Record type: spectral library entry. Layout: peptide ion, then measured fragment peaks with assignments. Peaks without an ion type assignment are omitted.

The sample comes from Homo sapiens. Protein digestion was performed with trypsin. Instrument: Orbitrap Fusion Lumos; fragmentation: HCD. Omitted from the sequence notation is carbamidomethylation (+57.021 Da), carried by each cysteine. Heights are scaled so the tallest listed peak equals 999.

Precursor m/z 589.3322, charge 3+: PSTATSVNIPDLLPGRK
895.54 | 999 <y8>
871.46 | 69 <b9>
798.49 | 181 <y7>
758.37 | 197 <b8>
741.35 | 65 <b8-NH3>
740.36 | 127 <b8-H2O>
683.46 | 308 <y6>
644.33 | 54 <b7>
626.32 | 102 <b7-H2O>
570.37 | 130 <y5>
545.26 | 86 <b6>
527.25 | 119 <b6-H2O>
458.23 | 53 <b5>
457.29 | 503 <y4>
448.27 | 237 <y8++>
440.26 | 59 <y4-NH3>
440.22 | 76 <b5-H2O>
357.18 | 52 <b4>
339.17 | 48 <b4-H2O>
326.17 | 165 <internal-IPD>
301.15 | 50 <internal-SVN>
268.13 | 57 <b3-H2O>
260.12 | 293 <internal-STA>
242.11 | 82 <internal-STA-H2O>
229.12 | 76 <internal-DL>
214.12 | 54 <internal-VN>
213.09 | 165 <internal-PD>
201.12 | 85 <internal-DL-CO>
185.09 | 64 <b2>
173.09 | 66 <internal-TA>
157.10 | 48 <a2>
155.08 | 105 <internal-PG>
147.11 | 57 <y1>
145.10 | 65 <internal-TA-CO>
129.10 | 99 <y1-H2O>
Confidence in the match: firm

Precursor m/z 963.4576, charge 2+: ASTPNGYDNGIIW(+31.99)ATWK
1455.69 | 328 <y12>
1398.67 | 161 <y11>
1235.61 | 619 <y10>
1218.58 | 151 <y10-NH3>
1120.58 | 491 <y9>
1006.54 | 575 <y8>
949.52 | 186 <y7>
836.43 | 999 <y6>
833.90 | 247 <y14++>
723.35 | 815 <y5>
706.32 | 374 <y5-NH3>
547.22 | 408 <internal-PNGYD>
505.28 | 505 <y4>
434.24 | 687 <y3>
432.19 | 180 <internal-PNGY>
403.20 | 187 <internal-IW(+31.99)A>
400.18 | 185 <internal-STPN>
391.16 | 155 <internal-W(+31.99)AT>
373.15 | 153 <internal-W(+31.99)AT-H2O>
333.19 | 829 <y2>
332.16 | 239 <internal-IW(+31.99)>
316.17 | 144 <y2-NH3>
290.11 | 144 <internal-W(+31.99)A>
288.13 | 201 <internal-TW>
285.16 | 191 <internal-NGI>
269.12 | 602 <internal-PNG>
260.14 | 153 <internal-TW-CO>
242.11 | 356 <b3-H2O>
212.10 | 820 <internal-PN>
199.11 | 195 <internal-TP>
184.11 | 174 <internal-PN-CO>
159.09 | 693 <imm(W)>
147.11 | 476 <y1>
136.08 | 545 <imm(Y)>
130.09 | 197 <y1-NH3>
129.10 | 564 <y1-H2O>
Confidence in the match: good

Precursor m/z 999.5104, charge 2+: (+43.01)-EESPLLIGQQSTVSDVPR
1609.90 | 71 <y15>
1399.76 | 110 <y13>
1286.67 | 401 <y12>
1173.59 | 999 <y11>
1156.57 | 62 <y11-NH3>
1155.58 | 37 <y11-H2O>
1116.57 | 99 <y10>
1099.55 | 39 <y10-NH3>
988.51 | 95 <y9>
971.48 | 28 <y9-NH3>
860.45 | 157 <y8>
773.42 | 69 <y7>
712.35 | 66 <b6>
672.37 | 48 <y6>
599.27 | 240 <b5>
581.26 | 36 <b5-H2O>
573.30 | 166 <y5>
571.27 | 38 <a5>
486.27 | 36 <y4>
486.18 | 151 <b4>
468.17 | 165 <b4-H2O>
437.31 | 35 <internal-PLLI>
427.22 | 44 <internal-ESPL>
411.26 | 38 <internal-SPLL>
389.13 | 185 <b3>
371.24 | 307 <y3>
371.12 | 201 <b3-H2O>
361.14 | 45 <a3>
324.23 | 224 <internal-PLL>
302.10 | 119 <b2>
298.18 | 79 <internal-SPL>
272.17 | 419 <y2>
255.15 | 77 <y2-NH3>
211.14 | 207 <internal-PL>
186.09 | 29 <internal-GQ>
185.09 | 33 <internal-SP>
183.15 | 132 <internal-PL-CO>
175.12 | 221 <y1>
173.06 | 139 <b1>
158.09 | 33 <y1-NH3>
145.06 | 27 <a1>
Confidence in the match: good

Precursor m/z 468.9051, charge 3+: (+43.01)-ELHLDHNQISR
982.51 | 328 <y8>
869.43 | 519 <y7>
852.40 | 124 <y7-NH3>
754.40 | 441 <y6>
737.37 | 86 <y6-NH3>
651.31 | 289 <b5>
617.34 | 999 <y5>
600.31 | 252 <y5-NH3>
560.29 | 543 <y9++>
551.78 | 182 <y9-NH3++>
503.30 | 689 <y4>
491.76 | 385 <y8++>
486.27 | 228 <y4-NH3>
485.29 | 121 <y4-H2O>
483.25 | 176 <y8-NH3++>
482.75 | 153 <y8-H2O++>
479.26 | 108 <internal-LHLD>
451.71 | 99 <b7++>
435.22 | 230 <y7++>
426.70 | 96 <y7-NH3++>
423.20 | 213 <b3>
394.69 | 96 <b6++>
377.70 | 431 <y6++>
375.24 | 719 <y3>
373.86 | 328 <y9+++>
366.18 | 398 <internal-HLD>
364.23 | 87 <internal-LHL>
262.15 | 673 <y2>
253.09 | 139 <internal-DH>
251.15 | 739 <internal-LH>
245.13 | 157 <y2-NH3>
243.11 | 116 <internal-NQ>
223.16 | 483 <internal-LH-CO>
175.12 | 429 <y1>
173.06 | 832 <b1>
158.09 | 95 <y1-NH3>
145.06 | 334 <a1>
Confidence in the match: good

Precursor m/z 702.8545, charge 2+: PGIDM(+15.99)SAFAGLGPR
1243.65 | 244 <y13-CH4SO>
1137.53 | 313 <y11>
1073.54 | 940 <y11-CH4SO>
1022.51 | 208 <y10>
958.51 | 654 <y10-CH4SO>
875.48 | 691 <y9>
788.44 | 262 <y8>
717.41 | 417 <y7>
499.30 | 209 <y5>
383.19 | 408 <b4>
329.20 | 175 <y3>
312.17 | 177 <y3-NH3>
272.17 | 206 <y2>
268.17 | 286 <b3>
255.15 | 259 <y2-NH3>
240.17 | 138 <a3>
175.12 | 517 <y1>
155.08 | 999 <b2>
120.08 | 629 <imm(F)>
Confidence in the match: firm